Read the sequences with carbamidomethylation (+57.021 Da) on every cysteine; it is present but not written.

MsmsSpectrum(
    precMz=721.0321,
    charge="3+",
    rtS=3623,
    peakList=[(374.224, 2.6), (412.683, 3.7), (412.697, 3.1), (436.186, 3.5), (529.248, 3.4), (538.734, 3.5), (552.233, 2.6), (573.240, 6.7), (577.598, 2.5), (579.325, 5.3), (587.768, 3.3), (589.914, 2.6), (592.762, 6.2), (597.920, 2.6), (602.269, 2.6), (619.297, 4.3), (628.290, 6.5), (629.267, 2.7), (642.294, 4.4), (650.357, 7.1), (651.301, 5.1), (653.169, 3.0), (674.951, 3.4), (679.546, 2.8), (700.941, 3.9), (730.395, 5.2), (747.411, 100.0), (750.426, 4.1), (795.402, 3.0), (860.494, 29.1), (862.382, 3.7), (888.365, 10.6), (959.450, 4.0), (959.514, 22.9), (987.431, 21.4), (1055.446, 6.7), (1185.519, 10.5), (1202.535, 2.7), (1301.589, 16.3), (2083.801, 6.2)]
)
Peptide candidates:
1) GTYHNPM(+15.99)AVSQVLPALYQR, 90%
Modifications: oxidation on M7; Elemental formula: C96H149N27O28S; Mass error: -1.9 ppm; Cleavages seen: 8 of 18; Order not shown by the fragments: G1-N5, P6-A8, S10-Q11, L16-R19
Peak assignments: 573.240 = b5; 579.325 = y4; 592.762 = b11-18^2; 642.294 = b12-18^2; 650.357 = y5; 651.301 = b12^2; 730.395 = y6-17; 747.411 = y6; 860.494 = y7; 888.365 = b8; 987.431 = b9; 1202.535 = b11; 1301.589 = b12

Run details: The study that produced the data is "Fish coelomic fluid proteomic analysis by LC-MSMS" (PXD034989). The digestion used trypsin. The experiment used timsTOF Pro as its mass spectrometer.